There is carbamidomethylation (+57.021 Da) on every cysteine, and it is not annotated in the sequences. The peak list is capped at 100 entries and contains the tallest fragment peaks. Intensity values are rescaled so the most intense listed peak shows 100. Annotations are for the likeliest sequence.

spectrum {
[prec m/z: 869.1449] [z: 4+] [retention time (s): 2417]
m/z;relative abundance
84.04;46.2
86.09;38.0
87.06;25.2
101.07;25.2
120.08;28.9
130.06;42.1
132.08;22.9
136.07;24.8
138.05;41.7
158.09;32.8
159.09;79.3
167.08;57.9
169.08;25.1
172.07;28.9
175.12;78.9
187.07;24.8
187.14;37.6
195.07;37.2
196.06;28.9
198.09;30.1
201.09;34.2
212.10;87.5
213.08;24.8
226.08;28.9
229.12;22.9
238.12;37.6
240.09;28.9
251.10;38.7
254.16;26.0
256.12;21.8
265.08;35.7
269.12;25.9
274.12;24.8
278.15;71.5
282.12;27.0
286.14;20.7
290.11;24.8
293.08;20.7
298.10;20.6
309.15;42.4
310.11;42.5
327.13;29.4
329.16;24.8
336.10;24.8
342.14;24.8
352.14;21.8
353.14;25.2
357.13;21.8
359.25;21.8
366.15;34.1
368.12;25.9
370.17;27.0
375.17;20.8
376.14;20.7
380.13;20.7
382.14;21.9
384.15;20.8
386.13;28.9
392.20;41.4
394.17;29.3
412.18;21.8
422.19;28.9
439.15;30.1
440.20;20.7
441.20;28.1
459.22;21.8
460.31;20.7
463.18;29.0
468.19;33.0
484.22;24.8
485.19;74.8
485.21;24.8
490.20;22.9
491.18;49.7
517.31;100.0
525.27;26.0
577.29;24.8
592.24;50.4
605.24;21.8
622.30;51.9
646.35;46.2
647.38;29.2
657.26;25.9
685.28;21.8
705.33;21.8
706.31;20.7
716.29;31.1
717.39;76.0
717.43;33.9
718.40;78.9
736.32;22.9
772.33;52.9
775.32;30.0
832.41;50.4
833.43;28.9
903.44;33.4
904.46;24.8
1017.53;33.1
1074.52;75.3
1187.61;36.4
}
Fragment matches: nothing assigned
Putative peptide: unidentified
Precursor neutral mass: 3472.550 Da

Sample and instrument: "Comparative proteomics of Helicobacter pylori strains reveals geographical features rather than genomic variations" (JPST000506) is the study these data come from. Sample conditions: organism: Helicobacter pylori. The peptides result from digestion with trypsin.